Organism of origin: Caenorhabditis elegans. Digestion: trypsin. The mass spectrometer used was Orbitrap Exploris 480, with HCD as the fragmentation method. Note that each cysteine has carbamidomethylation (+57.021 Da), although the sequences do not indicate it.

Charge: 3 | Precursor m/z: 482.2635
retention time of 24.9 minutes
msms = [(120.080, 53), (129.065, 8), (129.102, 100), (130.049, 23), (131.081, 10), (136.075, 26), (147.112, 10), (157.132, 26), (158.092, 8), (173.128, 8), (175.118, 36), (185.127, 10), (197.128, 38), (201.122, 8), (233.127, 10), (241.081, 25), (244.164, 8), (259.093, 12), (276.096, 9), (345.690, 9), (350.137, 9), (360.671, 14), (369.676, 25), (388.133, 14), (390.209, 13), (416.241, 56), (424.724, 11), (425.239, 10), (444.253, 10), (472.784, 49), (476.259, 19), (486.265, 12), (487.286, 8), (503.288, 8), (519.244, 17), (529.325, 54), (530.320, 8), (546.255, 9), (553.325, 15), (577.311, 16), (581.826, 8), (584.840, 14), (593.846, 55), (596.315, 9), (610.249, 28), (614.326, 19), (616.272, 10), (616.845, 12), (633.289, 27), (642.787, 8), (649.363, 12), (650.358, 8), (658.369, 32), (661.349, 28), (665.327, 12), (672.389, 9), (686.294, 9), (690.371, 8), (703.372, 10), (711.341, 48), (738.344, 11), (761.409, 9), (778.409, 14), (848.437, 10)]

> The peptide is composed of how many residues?
The peptide has 12 residues.

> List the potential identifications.
[Acetyl]-SEELLSTRPSKR (very strong, 99%)

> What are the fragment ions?
m/z 175.118: y1
m/z 416.241: y7(2+)
m/z 472.784: y8(2+)
m/z 529.325: y9(2+)
m/z 593.846: y10(2+)
m/z 658.369: y11(2+)
m/z 130.049: b1
m/z 259.093: b2
m/z 388.133: b3
m/z 158.092: y1-NH3
m/z 584.840: y10-H2O(2+)
m/z 649.363: y11-H2O(2+)
m/z 241.081: b2-H2O
m/z 476.259: parent-H2O(3+)

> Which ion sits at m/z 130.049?
The signal at m/z 130.049 corresponds to b1, namely the first residue (S), charge 1+.

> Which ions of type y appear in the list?
y1, y7, y8, y9, y10 and y11.